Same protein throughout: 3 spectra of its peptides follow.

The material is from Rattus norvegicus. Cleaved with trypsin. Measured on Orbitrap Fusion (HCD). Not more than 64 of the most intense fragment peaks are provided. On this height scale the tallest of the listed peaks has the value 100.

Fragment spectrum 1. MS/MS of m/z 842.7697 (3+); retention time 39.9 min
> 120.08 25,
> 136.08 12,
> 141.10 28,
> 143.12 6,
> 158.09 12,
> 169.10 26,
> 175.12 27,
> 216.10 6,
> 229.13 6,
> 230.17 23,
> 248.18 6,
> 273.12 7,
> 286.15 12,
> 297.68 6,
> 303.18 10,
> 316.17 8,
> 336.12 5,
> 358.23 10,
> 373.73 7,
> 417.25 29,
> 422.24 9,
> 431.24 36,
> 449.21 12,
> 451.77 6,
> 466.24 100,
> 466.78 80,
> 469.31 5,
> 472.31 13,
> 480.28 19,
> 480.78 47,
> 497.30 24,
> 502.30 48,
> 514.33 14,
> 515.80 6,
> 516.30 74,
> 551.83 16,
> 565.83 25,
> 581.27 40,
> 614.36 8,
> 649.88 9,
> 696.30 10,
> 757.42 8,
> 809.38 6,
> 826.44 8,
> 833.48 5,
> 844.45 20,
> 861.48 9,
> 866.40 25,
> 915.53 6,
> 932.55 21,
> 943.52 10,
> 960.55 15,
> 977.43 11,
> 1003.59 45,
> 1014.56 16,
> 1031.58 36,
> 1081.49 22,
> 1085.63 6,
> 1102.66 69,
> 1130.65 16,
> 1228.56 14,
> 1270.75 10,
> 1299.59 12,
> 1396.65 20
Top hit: (tmt)-QRPYSVAVPAFSQGLDDYGAR
Match confidence: 99%
Fragment assignments: 175.12 y1 | 303.18 y3 | 466.24 y4 | 581.27 y5 | 696.30 y6 | 809.38 y7 | 866.40 y8 | 1081.49 y10 | 1228.56 y11 | 1299.59 y12 | 1396.65 y13 | 358.23 b1 | 514.33 b2 | 861.48 b5 | 431.24 b5 2+ | 960.55 b6 | 480.78 b6 2+ | 1031.58 b7 | 516.30 b7 2+ | 1130.65 b8 | 565.83 b8 2+ | 614.36 b9 2+ | 649.88 b10 2+ | 158.09 y1-NH3 | 229.13 y2-NH3 | 286.15 y3-NH3 | 449.21 y4-NH3 | 977.43 y9-NH3 | 497.30 b2-NH3 | 297.68 b3-NH3 2+ | 757.42 b4-NH3 | 844.45 b5-NH3 | 422.24 b5-H2O 2+ | 943.52 b6-NH3 | 1014.56 b7-NH3 | 833.48 a5 | 932.55 a6 | 1003.59 a7 | 1102.66 a8 | 141.10 internal PA-CO | 169.10 internal PA | 216.10 internal SQ | 273.12 internal SQG | 316.17 internal PAF | 336.12 internal DYG | 120.08 imm. F | 136.08 imm. Y | 230.17 whole tag

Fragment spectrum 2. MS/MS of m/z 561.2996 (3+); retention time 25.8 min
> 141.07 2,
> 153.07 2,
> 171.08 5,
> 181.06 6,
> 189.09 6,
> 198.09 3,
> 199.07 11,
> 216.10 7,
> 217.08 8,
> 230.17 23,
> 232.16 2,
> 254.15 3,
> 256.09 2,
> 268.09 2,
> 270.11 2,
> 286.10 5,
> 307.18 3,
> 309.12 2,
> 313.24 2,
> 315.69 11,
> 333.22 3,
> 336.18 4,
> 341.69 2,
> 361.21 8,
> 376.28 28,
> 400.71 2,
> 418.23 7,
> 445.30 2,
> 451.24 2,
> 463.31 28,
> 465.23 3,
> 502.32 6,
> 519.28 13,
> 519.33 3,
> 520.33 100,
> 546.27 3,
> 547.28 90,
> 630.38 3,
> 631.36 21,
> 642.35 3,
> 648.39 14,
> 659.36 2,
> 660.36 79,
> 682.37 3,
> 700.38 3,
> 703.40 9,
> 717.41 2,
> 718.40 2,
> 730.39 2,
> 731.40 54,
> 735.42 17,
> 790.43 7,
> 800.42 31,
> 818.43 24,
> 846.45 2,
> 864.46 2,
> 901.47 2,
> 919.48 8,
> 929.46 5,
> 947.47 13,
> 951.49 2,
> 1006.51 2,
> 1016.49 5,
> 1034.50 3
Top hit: (tmt)-MGELASESQGSK(tmt)
Match confidence: 99%
Fragment assignments: 376.28 y1 | 463.31 y2 | 232.16 y2 2+ | 520.33 y3 | 648.39 y4 | 735.42 y5 | 864.46 y6 | 951.49 y7 | 361.21 b1 | 418.23 b2 | 547.28 b3 | 660.36 b4 | 731.40 b5 | 818.43 b6 | 947.47 b7 | 1034.50 b8 | 445.30 y2-H2O | 502.32 y3-H2O | 630.38 y4-H2O | 631.36 y4-NH3 | 315.69 y4-H2O 2+ | 717.41 y5-H2O | 718.40 y5-NH3 | 846.45 y6-H2O | 642.35 b4-H2O | 800.42 b6-H2O | 929.46 b7-H2O | 1016.49 b8-H2O | 333.22 a1 | 519.28 a3 | 703.40 a5 | 790.43 a6 | 919.48 a7 | 1006.51 a8 | 189.09 internal SE-CO | 198.09 internal SQ-H2O | 199.07 internal SE-H2O | 216.10 internal SQ | 217.08 internal SE | 230.17 whole tag

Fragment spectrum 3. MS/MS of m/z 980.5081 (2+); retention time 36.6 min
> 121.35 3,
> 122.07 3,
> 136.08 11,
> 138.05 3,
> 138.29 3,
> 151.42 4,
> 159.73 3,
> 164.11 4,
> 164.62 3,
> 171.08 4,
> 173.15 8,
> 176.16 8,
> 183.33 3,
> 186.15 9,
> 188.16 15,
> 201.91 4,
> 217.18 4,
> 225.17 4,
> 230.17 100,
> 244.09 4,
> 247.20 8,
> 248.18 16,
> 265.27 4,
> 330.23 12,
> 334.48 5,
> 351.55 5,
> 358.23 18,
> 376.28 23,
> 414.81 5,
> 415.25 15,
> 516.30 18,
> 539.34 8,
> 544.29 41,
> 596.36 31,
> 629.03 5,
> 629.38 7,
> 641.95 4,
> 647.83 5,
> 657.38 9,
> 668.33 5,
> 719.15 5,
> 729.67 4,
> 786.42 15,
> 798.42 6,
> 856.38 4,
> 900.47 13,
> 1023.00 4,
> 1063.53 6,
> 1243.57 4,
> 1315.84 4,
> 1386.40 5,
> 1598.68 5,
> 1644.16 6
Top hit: (tmt)-QGELENYVSDGYK(tmt)
Match confidence: 99%
Fragment assignments: 376.28 y1 | 539.34 y2 | 596.36 y3 | 798.42 y5 | 358.23 b1 | 415.25 b2 | 544.29 b3 | 657.38 b4 | 786.42 b5 | 900.47 b6 | 1063.53 b7 | 330.23 a1 | 516.30 a3 | 629.38 a4 | 244.09 internal EN | 136.08 imm. Y | 230.17 whole tag

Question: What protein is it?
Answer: BAR/IMD domain-containing adapter protein 2 (Baiap2, Q6GMN2).

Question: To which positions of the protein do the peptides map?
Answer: MGELASESQGSK (59-70), QGELENYVSDGYK (172-184), QRPYSVAVPAFSQGLDDYGAR (489-509).

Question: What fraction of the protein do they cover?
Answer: Of 535 residues, they cover 46 (9%).